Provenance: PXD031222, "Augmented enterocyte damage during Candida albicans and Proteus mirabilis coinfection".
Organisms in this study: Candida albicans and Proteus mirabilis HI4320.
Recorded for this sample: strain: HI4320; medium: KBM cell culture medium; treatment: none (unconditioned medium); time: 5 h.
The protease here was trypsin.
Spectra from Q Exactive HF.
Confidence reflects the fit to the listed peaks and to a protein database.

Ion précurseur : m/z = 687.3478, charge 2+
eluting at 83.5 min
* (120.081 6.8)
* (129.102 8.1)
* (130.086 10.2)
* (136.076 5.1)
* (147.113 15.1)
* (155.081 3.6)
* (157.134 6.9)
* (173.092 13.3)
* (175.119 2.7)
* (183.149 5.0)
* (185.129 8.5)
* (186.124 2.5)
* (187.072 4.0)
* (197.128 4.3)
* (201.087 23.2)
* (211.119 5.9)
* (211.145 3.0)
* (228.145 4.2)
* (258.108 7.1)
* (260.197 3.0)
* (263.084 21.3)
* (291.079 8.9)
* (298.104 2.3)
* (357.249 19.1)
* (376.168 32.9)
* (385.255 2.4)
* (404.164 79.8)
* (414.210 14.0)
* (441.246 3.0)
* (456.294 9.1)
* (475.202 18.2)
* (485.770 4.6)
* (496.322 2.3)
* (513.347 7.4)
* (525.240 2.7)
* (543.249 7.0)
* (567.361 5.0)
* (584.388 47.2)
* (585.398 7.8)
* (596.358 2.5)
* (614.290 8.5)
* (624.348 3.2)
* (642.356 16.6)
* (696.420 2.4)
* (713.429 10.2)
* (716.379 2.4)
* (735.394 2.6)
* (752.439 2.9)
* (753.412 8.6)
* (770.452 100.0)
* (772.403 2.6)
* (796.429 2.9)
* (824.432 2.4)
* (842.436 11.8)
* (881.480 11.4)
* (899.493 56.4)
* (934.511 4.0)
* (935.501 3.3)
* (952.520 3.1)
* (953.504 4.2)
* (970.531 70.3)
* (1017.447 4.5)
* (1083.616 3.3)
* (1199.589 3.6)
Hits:
1. C[Pyro-carbamidomethyl]FIAEGEARPLK [moderate, 75%]
Observed mass: 1372.681 Da
Ion assignments: 120.081 immonium F; 129.102 y(1)-H2O; 130.086 y(1)-NH3; 147.113 y(1); 157.134 internal IA-CO; 173.092 internal AE-CO; 183.149 internal PL-CO; 185.129 internal IA; 187.072 internal EG; 201.087 internal AE; 211.145 internal PL; 228.145 internal AR; 258.108 internal AEG; 260.197 y(2); 263.084 a(2); 291.079 b(2); 357.249 y(3); 376.168 a(3); 404.164 b(3); 414.210 internal GEAR; 441.246 y(8)-H2O++; 475.202 b(4); 485.770 y(9)++; 496.322 y(4)-NH3; 513.347 y(4); 567.361 y(5)-NH3; 584.388 y(5); 614.290 b(11)++; 713.429 y(6); 752.439 y(7)-H2O; 770.452 y(7); 881.480 y(8)-H2O; 899.493 y(8); 952.520 y(9)-H2O; 953.504 y(9)-NH3; 970.531 y(9); 1017.447 b(9); 1083.616 y(10)